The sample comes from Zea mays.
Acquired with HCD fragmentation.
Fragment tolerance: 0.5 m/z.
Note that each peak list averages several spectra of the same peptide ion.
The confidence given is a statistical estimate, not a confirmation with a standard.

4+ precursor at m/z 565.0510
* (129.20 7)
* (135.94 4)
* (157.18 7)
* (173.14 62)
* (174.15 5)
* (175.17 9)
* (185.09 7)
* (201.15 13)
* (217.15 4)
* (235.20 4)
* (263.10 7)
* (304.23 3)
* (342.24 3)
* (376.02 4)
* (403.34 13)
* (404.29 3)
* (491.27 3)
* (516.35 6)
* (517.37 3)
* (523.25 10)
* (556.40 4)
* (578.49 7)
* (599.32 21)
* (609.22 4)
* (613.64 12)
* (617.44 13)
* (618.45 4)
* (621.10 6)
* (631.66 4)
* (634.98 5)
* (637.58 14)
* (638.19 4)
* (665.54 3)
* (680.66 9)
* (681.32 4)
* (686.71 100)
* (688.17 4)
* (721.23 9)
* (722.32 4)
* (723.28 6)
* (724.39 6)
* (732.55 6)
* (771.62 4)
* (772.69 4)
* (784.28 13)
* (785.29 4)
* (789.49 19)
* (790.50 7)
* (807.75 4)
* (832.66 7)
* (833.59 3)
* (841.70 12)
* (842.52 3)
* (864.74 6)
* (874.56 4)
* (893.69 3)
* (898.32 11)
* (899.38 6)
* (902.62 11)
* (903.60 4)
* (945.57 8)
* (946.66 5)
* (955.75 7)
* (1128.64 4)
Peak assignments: 686.71 (y18+++); 173.14 (a2); 789.49 (y7); 637.58 (y17+++); 784.28 (y14++); 403.34 (y3); 617.44 (y5); 201.15 (b2); 841.70 (y15++); 902.62 (y8); 898.32 (y16++); 523.25 (y14+++); 175.17 (y1); 790.50 (y7 iso1); 157.18 (y1-H2O); 955.75 (y17++); 732.55 (y6); 903.60 (y8 iso1); 618.45 (y5 iso1); 1128.64 (y10); 304.23 (y2); 404.29 (y3 iso1)
Likeliest peptide: SLFDLDGRKPPEIGDTLVER (confidence 99%)
Elemental formula: C99H161N27O33
Share of listed intensity explained: 60%
Backbone bonds with an ion: 13 of 19